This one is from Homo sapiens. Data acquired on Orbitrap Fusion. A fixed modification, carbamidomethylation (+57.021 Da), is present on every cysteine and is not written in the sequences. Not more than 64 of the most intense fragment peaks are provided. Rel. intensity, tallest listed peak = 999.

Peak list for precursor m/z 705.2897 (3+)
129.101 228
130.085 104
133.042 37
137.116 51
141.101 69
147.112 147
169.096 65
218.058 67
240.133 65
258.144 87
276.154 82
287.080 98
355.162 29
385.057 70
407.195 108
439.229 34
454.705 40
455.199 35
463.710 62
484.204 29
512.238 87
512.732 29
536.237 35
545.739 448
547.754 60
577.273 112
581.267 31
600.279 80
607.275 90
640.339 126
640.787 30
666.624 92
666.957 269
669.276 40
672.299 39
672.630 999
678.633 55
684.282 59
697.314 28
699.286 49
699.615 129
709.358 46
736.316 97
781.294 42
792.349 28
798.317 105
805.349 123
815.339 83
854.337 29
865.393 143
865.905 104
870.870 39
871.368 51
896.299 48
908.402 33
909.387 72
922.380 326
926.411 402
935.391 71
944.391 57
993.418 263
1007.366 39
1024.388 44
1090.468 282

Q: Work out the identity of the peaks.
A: 147.112 is y1 +K, 276.154 is y2 +E, 407.195 is y3 +M, 536.237 is y4 +E, 607.275 is y5 +A, 736.316 is y6 +E, 922.380 is y8 +GE, 993.418 is y9 +A, 1090.468 is y10 +P, 545.739 is y10^2, 577.273 is y15^3, 218.058 is b2 +CG, 385.057 is b3 +S[Phospho], 896.299 is b7, 1024.388 is b8 +K, 854.337 is b15^2, 129.101 is y1-H2O, 130.085 is y1-NH3, 258.144 is y2-H2O, 287.080 is b3-H3PO4, 669.276 is b6-H3PO4, 798.317 is b7-H3PO4, 926.411 is b8-H3PO4, 1007.366 is b8-NH3, 463.710 is b8-H3PO4^2, 512.238 is b9-H3PO4^2, 547.754 is b10-H3PO4^2, 640.787 is b12-H3PO4^2, 781.294 is b14-NH3^2, 805.349 is b15-H3PO4^2, 870.870 is b16-H3PO4^2, 935.391 is b17-H3PO4^2, 133.042 is a1, 672.630 is parent-H3PO4^3, 699.286 is parent-H2O^3, 699.615 is parent-NH3^3, 141.101 is PA-CO internal, 169.096 is PA internal, 355.162 is PAGE internal, 484.204 is PAGEE internal, 640.339 is PREEK internal, 512.732 is b9-H3PO4^2 M+1, 871.368 is b16-H3PO4^2 M+1

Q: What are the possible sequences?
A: CGS[Phospho]PREEKPAGEEAEMEK, 0.99